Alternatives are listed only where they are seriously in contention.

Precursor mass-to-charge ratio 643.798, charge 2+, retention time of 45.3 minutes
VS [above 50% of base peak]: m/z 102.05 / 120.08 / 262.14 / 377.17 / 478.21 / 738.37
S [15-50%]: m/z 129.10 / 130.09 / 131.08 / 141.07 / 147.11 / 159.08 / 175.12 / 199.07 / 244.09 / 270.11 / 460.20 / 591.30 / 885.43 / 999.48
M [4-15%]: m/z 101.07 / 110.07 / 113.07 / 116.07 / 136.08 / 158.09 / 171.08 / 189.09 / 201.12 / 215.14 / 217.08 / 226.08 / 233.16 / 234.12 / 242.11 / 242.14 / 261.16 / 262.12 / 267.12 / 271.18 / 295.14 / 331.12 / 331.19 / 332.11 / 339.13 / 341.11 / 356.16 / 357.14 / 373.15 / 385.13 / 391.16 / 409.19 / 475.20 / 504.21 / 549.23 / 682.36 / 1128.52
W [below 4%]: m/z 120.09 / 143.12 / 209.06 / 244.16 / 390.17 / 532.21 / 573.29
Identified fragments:
y1 +K 147.11
y2 +D 262.14
y3 +N[Deamidated] 377.17
y4 +T 478.21
y5 +I 591.30
y6 +F 738.37
y7 +F 885.43
y8 +N 999.48
y9 +E 1128.52
b2 +AS 159.08
b5 +ENF 549.23
y1-H2O 129.10
y1-NH3 130.09
y4-H2O 460.20
y5-H2O 573.29
b2-H2O 141.07
b3-H2O 270.11
b4-NH3 385.13
a2 131.08
internal SE-CO 189.09
internal SE-H2O 199.07
internal IT 215.14
internal SE 217.08
internal EN-H2O 226.08
internal FI-CO 233.16
internal NF-CO 234.12
internal EN 244.09
internal FI 261.16
internal NF 262.12
internal FF 295.14
internal SEN 331.12
internal TN[Deamidated]D 332.11
internal ENF-H2O 373.15
internal ENF 391.16
internal NFF 409.19
immonium E 102.05
immonium F 120.08
Peptide call: ASENFFITN[Deamidated]DK
Posterior probability: 99%
Mods: deamidation on N9; Chemical formula: C57H83N13O21; Matched intensity: 82%; Cleavages seen: 9 of 10; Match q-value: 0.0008; Source protein: Aspartate ammonia-lyase (aspA, P56149); Protein's organism: Helicobacter pylori; Measured neutral mass: 1285.581 Da; Order taken from the database: A1-S2

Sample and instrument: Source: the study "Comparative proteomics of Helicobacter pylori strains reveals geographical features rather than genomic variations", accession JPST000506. Conditions of this sample: organism: Helicobacter pylori. Cleaved with trypsin.